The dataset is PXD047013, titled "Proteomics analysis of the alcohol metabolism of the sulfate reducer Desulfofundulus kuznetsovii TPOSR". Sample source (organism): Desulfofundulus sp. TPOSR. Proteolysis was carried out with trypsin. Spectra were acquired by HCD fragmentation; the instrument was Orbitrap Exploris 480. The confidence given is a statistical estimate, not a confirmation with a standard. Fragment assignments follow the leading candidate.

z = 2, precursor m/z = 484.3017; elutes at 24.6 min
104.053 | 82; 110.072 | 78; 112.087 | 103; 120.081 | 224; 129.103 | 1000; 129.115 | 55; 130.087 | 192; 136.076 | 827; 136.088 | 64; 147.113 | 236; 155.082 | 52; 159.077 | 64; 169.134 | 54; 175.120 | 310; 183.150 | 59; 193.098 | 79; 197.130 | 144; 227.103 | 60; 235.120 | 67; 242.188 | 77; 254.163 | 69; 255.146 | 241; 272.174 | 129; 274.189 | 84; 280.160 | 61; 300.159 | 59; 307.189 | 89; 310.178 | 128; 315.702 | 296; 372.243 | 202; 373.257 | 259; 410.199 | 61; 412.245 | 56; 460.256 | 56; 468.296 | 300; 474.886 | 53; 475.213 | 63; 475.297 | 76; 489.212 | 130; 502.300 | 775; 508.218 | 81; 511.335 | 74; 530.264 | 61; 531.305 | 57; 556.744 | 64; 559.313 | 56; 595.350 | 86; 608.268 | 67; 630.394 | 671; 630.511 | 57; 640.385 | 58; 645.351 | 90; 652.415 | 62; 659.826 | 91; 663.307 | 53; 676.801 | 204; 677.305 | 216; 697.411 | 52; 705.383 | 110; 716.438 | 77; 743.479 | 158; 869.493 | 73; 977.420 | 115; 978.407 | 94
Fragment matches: 175.12 [y1] | 274.19 [y2] | 373.26 [y3] | 502.30 [y4] | 630.39 [y5] | 315.70 [y5(2+)] | 743.48 [y6] | 372.24 [y6(2+)] | 595.35 [b5] | 307.19 [y5-NH3(2+)] | 197.13 [a2] | 475.30 [prec-H2O(2+)] | 112.09 [R-NH3 immonium] | 129.12 [R immonium]
Candidate peptides:
* (pyro)-QIIKEVVR - very strong
Chemical formula: C44H78N12O12
Monoisotopic mass: 966.5862 Da
Backbone bonds with an ion: 6 of 7
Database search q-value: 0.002